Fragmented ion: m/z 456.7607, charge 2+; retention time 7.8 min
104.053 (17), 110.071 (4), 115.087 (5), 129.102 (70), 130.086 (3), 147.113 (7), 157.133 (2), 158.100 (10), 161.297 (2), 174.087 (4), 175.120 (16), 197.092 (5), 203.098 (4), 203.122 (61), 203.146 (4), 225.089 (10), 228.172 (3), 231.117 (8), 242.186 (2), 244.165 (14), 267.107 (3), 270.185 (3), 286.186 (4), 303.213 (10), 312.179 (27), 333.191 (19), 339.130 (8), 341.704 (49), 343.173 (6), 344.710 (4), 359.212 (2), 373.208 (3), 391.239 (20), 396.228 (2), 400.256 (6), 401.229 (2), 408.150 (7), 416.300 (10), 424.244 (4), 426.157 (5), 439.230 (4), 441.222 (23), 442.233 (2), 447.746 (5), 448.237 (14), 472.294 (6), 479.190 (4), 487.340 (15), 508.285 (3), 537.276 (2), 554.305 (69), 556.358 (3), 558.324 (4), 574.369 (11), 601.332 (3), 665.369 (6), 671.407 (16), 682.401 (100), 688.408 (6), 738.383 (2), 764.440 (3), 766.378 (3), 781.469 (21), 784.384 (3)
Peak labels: 175.120: y1 +R, 312.179: y2 +H, 441.222: y3 +E, 554.305: y4 +L, 682.401: y5 +K, 341.704: y5²⁺, 781.469: y6 +V, 391.239: y6²⁺, 231.117: b2 +MV, 359.212: b3 +K, 472.294: b4 +L, 537.276: y4-NH3, 665.369: y5-NH3, 333.191: y5-NH3²⁺, 764.440: y6-NH3, 203.122: a2, 228.172: int. VK, 242.186: int. KL, 267.107: int. EH, 508.285: int. KLEH, 104.053: immonium M, 110.071: immonium H
Candidate: MVKLEHR (99%)
Calculated monoisotopic mass: 911.5011 Da; Mass error: +6.3 ppm; Share of listed intensity explained: 60%; Cleavages seen: 6 of 6; Taxon: Methanococcus maripaludis; Neutral mass: 911.507 Da; Residues the ladder does not order: none

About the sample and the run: The study covers Nitratidesulfovibrio vulgaris str. Hildenborough and Methanococcus maripaludis S2. Recorded for this sample: treatment: monoculture; material: whole cells; medium: CCMA medium, anaerobic, 37 °C; time: stationary phase. Cleavage enzyme: trypsin. These are HCD spectra acquired on Orbitrap Exploris 480.